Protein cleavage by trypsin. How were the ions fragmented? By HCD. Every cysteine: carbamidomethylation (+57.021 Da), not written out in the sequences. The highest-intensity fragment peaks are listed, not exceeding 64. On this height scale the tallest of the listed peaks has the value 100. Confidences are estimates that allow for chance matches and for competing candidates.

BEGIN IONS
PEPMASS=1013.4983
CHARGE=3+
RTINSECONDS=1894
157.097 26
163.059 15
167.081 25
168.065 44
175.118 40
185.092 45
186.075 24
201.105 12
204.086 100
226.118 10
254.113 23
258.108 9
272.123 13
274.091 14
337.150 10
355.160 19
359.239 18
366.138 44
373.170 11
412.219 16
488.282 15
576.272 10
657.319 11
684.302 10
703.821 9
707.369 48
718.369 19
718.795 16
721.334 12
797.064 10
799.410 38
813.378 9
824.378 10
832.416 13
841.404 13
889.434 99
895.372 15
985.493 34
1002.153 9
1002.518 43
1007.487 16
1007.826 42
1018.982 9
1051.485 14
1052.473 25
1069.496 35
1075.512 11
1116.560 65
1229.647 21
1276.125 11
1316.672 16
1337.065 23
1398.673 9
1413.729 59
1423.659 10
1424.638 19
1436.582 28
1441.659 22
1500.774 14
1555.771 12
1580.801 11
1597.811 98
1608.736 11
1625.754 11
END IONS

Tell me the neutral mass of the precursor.
First m/z − 1.00728, then × 3: 3037.473 Da.

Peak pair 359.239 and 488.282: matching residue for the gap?
Delta = 129.043; match: glutamate (E) (residue mass 129.043).

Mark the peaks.
889.434 y8; 1597.811 y15; 1116.560 y10; 1413.729 y13; 707.369 y13^2; 185.092 b3-NH3^2; 1002.518 y9; 1007.826 p-NH3^3; 175.118 y1; 799.410 y15^2; 1069.496 b10; 985.493 y19^2; 1052.473 b10-NH3; 254.113 internal PSS-H2O; 1441.659 b14; 1229.647 y11; 1424.638 b14-NH3; 718.369 y6; 359.239 y3; 412.219 internal PSLN; 1007.487 p-H2O^3; 1316.672 y12; 488.282 y4; 1500.774 y14; 1051.485 b10-H2O; 841.404 b8; 272.123 internal PSS; 832.416 y7; 721.334 b14^2; 373.170 internal PSST; 1580.801 y15-NH3; 657.319 b6; 1625.754 b16; 1423.659 b14-H2O; 824.378 b8-NH3; 1018.982 b20^2; 813.378 b16^2; 258.108 b2

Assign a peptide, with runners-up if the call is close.
QEKPSSPSPMPSSTPSPSLNLGNTEEAIR (0.99)

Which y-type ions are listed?
y1, y3, y4, y6, y7, y8, y9, y10, y11, y12, y13, y14, y15 and y19.

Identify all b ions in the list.
b2, b6, b8, b10, b14, b16 and b20.